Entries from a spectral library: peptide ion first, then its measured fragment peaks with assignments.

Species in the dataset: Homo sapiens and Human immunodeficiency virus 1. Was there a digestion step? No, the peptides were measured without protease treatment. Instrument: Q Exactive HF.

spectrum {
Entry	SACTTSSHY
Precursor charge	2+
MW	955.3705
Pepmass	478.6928
n | Product m/z | RelativeIntensity | assignment
---: | ---: | ---: | ---:
1 | 70.066 | 50 | 
2 | 72.081 | 26 | 
3 | 74.060 | 19 | T immonium
4 | 84.081 | 73 | 
5 | 86.097 | 21 | 
6 | 104.071 | 32 | 
7 | 110.072 | 24 | H immonium
8 | 112.051 | 12 | 
9 | 122.082 | 65 | 
10 | 129.103 | 100 | 
11 | 131.082 | 96 | a2
12 | 136.062 | 5 | 
13 | 136.077 | 7 | Y immonium
14 | 143.082 | 5 | 
15 | 143.119 | 7 | 
16 | 145.098 | 6 | 
17 | 156.077 | 13 | 
18 | 159.077 | 59 | b2
19 | 171.077 | 5 | 
20 | 171.114 | 5 | 
21 | 173.093 | 19 | 
22 | 182.082 | 14 | y1
23 | 187.108 | 5 | 
24 | 187.145 | 5 | 
25 | 200.140 | 6 | 
26 | 214.779 | 10 | 
27 | 216.135 | 5 | 
28 | 225.099 | 5 | 
29 | 226.156 | 7 | 
30 | 262.087 | 8 | b3
31 | 267.114 | 37 | 
32 | 287.120 | 12 | 
33 | 319.141 | 17 | y2
34 | 358.187 | 7 | 
35 | 435.241 | 6 | 
36 | 493.207 | 10 | y4
37 | 617.238 | 7 | 
38 | 798.312 | 10 | y7
39 | 967.638 | 5 | 
40 | 972.450 | 5 | 
}
How sure: confident

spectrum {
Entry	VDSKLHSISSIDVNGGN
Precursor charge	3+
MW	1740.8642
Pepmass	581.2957
n | Product m/z | RelativeIntensity | assignment
---: | ---: | ---: | ---:
1 | 120.081 | 16 | 
2 | 129.102 | 38 | 
3 | 133.061 | 90 | y1
4 | 136.076 | 19 | 
5 | 166.086 | 5 | 
6 | 169.097 | 6 | 
7 | 172.072 | 8 | y2-H2O
8 | 173.056 | 21 | y2-NH3
9 | 173.129 | 8 | SI-CO internal
10 | 182.081 | 6 | 
11 | 187.108 | 16 | a2
12 | 190.082 | 16 | y2
13 | 201.123 | 8 | SI internal
14 | 215.103 | 20 | b2
15 | 229.093 | 7 | y3-H2O
16 | 230.077 | 6 | y3-NH3
17 | 247.104 | 13 | y3
18 | 309.083 | 10 | 
19 | 344.120 | 6 | y4-NH3
20 | 403.183 | 9 | SSID internal
21 | 425.239 | 5 | 
22 | 445.272 | 5 | 
23 | 680.373 | 8 | b6
24 | 767.405 | 5 | b7
25 | 880.488 | 13 | b8
26 | 908.483 | 7 | 
27 | 933.459 | 6 | 
28 | 1036.544 | 12 | b10-H2O
29 | 1054.552 | 13 | b10
30 | 1068.570 | 18 | 
31 | 1122.573 | 11 | 
32 | 1139.639 | 9 | a11
33 | 1149.627 | 10 | b11-H2O
34 | 1161.452 | 6 | 
35 | 1167.637 | 17 | b11
36 | 1264.654 | 13 | b12-H2O
37 | 1282.666 | 100 | b12
38 | 1353.737 | 5 | a13
39 | 1381.734 | 15 | b13
40 | 1552.799 | 6 | b15
}
How sure: confident